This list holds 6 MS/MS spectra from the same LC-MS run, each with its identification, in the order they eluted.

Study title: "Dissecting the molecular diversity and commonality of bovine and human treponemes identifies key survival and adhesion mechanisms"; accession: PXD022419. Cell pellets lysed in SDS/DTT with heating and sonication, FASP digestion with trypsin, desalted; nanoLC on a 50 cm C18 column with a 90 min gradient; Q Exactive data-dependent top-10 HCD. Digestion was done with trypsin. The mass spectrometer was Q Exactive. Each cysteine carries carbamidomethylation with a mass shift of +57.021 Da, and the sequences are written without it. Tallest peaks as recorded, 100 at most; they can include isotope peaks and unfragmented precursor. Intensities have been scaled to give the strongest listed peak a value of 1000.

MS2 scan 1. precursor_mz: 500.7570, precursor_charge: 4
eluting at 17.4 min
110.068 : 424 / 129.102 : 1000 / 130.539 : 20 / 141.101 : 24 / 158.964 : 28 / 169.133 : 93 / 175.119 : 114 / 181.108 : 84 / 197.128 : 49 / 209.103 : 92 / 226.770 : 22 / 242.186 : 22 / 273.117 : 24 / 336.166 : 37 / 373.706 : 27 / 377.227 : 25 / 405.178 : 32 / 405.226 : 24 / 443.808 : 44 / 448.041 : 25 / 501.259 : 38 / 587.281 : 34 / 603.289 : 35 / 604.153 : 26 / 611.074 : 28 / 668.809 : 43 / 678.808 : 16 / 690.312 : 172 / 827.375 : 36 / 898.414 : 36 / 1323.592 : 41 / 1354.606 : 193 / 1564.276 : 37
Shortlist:
#1 LKPVAHPASNSAHSNAAGDR	fairly confident, 90%
Monoisotopic mass: 1998.9984 Da | Precursor mass error: +0.3 ppm | Matched intensity: 24% | Cleavages seen: 7 of 19 | Source protein: Translation initiation factor IF-2 (infB, A0AA87TFZ0) | Position in protein: 48-67
Fragment assignments:
175.119	y1
242.186	b2
273.117	y2-NH3
405.226	int(PVAH)
603.289	y6
668.809	y14-H2O++
690.312	y7
827.375	y8
898.414	y9
1354.606	y14

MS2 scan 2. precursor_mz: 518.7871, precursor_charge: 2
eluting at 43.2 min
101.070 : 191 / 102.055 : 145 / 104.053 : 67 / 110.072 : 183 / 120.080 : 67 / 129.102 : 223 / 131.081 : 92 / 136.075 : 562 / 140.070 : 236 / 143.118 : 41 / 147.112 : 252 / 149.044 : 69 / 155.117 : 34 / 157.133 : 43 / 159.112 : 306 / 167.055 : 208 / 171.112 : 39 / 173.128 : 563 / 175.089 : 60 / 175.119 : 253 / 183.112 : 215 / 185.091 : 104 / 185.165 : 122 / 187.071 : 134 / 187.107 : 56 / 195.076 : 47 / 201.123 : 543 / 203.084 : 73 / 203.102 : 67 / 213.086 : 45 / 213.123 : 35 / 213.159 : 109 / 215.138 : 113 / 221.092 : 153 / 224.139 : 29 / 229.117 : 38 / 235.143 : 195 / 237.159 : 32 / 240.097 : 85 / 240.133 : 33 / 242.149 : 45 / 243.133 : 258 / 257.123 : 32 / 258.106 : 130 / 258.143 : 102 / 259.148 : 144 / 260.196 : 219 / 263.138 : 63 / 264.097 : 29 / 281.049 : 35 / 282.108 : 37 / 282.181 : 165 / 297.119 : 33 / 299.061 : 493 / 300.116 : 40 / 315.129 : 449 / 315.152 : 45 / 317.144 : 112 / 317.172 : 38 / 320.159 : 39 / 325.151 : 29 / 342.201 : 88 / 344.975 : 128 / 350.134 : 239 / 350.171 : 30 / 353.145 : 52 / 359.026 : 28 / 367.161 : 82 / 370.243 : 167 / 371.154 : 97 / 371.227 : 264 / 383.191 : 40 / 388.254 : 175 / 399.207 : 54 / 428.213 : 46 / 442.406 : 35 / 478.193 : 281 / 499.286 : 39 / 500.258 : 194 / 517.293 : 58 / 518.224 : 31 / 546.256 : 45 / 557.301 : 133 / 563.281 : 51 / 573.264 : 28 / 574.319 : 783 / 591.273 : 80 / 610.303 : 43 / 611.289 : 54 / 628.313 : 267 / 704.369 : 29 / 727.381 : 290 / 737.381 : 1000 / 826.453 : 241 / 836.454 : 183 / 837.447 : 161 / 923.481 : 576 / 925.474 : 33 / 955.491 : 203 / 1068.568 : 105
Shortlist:
#1 ISVYGEQLK	confident, 99%
Monoisotopic mass: 1035.5601 Da | Precursor mass error: -0.4 ppm | Matched intensity: 50% | Cleavages seen: 7 of 8 | Source protein: Small ribosomal subunit protein uS4 (rpsD, A0AA87NLE2) | Position in protein: 47-55
Fragment assignments:
101.070	immonium Q
102.055	immonium E
129.102	y1-H2O
136.075	immonium Y
147.112	y1
173.128	a2
183.112	b2-H2O
201.123	b2
260.196	y2
282.181	b3-H2O
297.119	int(GEQ-H2O)
315.129	int(GEQ)
320.159	int(VYG)
350.134	int(YGE)
350.171	int(SVY)
370.243	y3-H2O
371.227	y3-NH3
388.254	y3
428.213	int(GEQL)
478.193	int(YGEQ)
499.286	y4-H2O
574.319	y5
737.381	y6
836.454	y7
923.481	y8

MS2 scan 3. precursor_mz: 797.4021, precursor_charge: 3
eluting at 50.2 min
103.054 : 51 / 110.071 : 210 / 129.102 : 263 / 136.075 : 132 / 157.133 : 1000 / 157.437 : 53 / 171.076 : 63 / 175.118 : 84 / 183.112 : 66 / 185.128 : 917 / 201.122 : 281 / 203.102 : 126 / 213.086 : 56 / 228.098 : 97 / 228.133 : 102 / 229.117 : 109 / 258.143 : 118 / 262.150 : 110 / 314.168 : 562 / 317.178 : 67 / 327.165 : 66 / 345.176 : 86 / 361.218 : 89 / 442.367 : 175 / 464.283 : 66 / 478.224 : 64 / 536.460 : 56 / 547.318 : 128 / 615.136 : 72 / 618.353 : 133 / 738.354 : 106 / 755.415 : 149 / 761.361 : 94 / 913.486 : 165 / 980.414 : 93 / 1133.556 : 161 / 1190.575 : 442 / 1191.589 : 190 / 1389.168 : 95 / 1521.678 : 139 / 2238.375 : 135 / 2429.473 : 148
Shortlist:
#1 AIEVSTGVLSNEGGYSAHASVVSR	fairly confident, 90%
Monoisotopic mass: 2389.1874 Da | Precursor mass error: -1.2 ppm | Matched intensity: 70% | Cleavages seen: 11 of 23 | Source protein: Pyruvate, phosphate dikinase (HMPREF9195_01616, A0AA87NSD1) | Position in protein: 425-448
Fragment assignments:
110.071	immonium H
136.075	immonium Y
157.133	a2
175.118	y1
183.112	int(LS-H2O)
185.128	b2
201.122	int(LS)
229.117	int(EV)
258.143	int(TGV)
262.150	y2
314.168	b3
345.176	int(VSTG)
361.218	y3
547.318	y5
618.353	y6
755.415	y7
913.486	y9
1133.556	y11
1190.575	y12
1191.589	y12 iso1

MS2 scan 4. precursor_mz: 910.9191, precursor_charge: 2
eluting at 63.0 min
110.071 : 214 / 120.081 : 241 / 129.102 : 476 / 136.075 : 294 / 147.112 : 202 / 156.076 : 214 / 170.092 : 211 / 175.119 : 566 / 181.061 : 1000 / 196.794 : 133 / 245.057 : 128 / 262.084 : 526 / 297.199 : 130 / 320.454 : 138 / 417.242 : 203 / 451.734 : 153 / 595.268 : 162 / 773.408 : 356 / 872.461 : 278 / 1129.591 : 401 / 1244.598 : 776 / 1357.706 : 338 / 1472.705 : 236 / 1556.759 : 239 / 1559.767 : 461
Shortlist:
#1 NM[Oxidation]SDLDEQVNEILER	confident, 99%
Monoisotopic mass: 1819.8258 Da | Precursor mass error: -1.2 ppm | Matched intensity: 49% | Cleavages seen: 8 of 14 | Source protein: DNA-directed RNA polymerase subunit beta' (rpoC, A0AA87NRH8) | Position in protein: 1376-1390
Fragment assignments:
175.119	y1
245.057	b2-NH3
262.084	b2
417.242	y3
773.408	y6
1129.591	y9
1244.598	y10
1357.706	y11
1472.705	y12
1559.767	y13

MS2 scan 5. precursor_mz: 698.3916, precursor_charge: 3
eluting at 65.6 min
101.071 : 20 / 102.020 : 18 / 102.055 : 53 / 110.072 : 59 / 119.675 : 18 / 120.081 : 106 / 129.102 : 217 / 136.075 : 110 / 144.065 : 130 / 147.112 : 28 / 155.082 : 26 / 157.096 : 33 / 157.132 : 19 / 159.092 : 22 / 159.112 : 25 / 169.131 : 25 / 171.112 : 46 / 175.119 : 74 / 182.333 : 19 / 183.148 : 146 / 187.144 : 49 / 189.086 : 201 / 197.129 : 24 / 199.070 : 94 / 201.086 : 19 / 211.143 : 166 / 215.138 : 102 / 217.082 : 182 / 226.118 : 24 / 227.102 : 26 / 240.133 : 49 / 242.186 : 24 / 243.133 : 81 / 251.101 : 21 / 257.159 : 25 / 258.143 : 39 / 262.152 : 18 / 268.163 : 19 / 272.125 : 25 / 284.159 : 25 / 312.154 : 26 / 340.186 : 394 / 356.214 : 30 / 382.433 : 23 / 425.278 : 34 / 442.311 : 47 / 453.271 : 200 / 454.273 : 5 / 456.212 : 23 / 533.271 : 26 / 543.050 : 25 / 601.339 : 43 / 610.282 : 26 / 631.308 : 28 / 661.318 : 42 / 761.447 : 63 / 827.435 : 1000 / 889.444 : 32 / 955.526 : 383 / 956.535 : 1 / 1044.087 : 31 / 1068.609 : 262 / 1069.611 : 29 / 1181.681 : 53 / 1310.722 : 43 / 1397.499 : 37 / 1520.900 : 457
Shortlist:
#1 DTIGSVPLEILKPEVAAANR	fairly confident, 90%
Monoisotopic mass: 2092.1528 Da | Precursor mass error: +0.1 ppm | Matched intensity: 75% | Cleavages seen: 9 of 19 | Source protein: Alpha/beta hydrolase fold-3 domain-containing protein (HMPREF9195_01265, A0AA87NML0) | Position in protein: 50-69
Fragment assignments:
102.055	immonium E
169.131	int(VP-CO)
171.112	int(IG)
175.119	y1
183.148	int(PL-CO)
187.144	int(TI-CO)
189.086	a2
197.129	int(VP)
199.070	b2-H2O
211.143	int(PL)
215.138	int(TI)
217.082	b2
227.102	int(PE)
240.133	int(IGS-H2O)
242.186	int(LK)
243.133	int(LE)
258.143	int(IGS)
284.159	int(SVP)
312.154	b3-H2O
340.186	int(PLE)
356.214	int(LEI)
453.271	int(PLEI)
454.273	int(PLEI) iso1
456.212	b5-H2O
601.339	y6
827.435	y8
955.526	y9
956.535	y9 iso1
1068.609	y10
1069.611	y10 iso1
1181.681	y11
1310.722	y12
1520.900	y14

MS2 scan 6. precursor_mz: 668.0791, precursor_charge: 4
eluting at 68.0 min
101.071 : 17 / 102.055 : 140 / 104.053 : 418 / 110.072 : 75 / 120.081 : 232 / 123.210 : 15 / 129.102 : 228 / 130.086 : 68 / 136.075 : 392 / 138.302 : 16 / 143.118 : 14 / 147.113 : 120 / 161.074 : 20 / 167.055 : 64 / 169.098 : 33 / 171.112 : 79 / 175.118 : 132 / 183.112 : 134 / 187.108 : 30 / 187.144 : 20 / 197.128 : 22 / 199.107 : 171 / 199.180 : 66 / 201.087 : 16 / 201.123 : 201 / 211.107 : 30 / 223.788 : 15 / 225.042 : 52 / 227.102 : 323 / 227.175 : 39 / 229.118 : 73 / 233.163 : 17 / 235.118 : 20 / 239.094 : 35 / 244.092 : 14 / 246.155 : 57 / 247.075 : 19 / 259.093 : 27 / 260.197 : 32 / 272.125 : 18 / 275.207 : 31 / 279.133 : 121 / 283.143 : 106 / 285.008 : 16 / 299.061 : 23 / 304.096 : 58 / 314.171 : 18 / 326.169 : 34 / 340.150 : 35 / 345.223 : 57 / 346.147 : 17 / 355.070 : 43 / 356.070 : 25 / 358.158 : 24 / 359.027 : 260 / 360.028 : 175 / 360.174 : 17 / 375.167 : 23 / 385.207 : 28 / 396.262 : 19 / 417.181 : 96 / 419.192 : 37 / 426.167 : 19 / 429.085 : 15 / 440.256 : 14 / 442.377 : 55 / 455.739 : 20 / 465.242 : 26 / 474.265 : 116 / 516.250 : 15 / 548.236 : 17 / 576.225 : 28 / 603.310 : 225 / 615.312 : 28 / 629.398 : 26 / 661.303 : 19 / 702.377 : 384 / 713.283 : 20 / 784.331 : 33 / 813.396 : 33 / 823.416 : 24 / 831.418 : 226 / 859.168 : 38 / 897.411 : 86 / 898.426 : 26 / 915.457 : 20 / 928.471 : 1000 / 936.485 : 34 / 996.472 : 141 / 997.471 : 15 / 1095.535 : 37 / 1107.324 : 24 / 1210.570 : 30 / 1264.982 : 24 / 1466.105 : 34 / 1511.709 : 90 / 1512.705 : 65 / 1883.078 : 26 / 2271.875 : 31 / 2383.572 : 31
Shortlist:
#1 LGMDVVLAHPEGYEVMPEVEEVAR	confident, 99%
Monoisotopic mass: 2668.2877 Da | Precursor mass error: -0.1 ppm | Matched intensity: 60% | Cleavages seen: 14 of 23 | Source protein: Carbamoyltransferase YgeW (HMPREF9195_00459, A0AA87TH88) | Position in protein: 219-242
Fragment assignments:
102.055	immonium E
104.053	immonium M
110.072	immonium H
136.075	immonium Y
143.118	a2
171.112	b2
175.118	y1
199.107	int(PE-CO)
201.123	int(EV-CO)
211.107	int(EV-H2O)
227.102	int(PE)
229.118	int(EV)
235.118	int(HP)
246.155	y2
247.075	int(MD)
259.093	int(EE)
304.096	int(GMD)
314.171	int(DVV)
326.169	int(PEV)
340.150	int(EVE-H2O)
345.223	y3
358.158	int(EVE)
417.181	b4
455.739	y8-H2O++
474.265	y4
516.250	b5
576.225	int(PEGYE)
603.310	y5
615.312	b6
702.377	y6
831.418	y7
928.471	y8
936.485	b9
1511.709	b14
1512.705	b14 iso1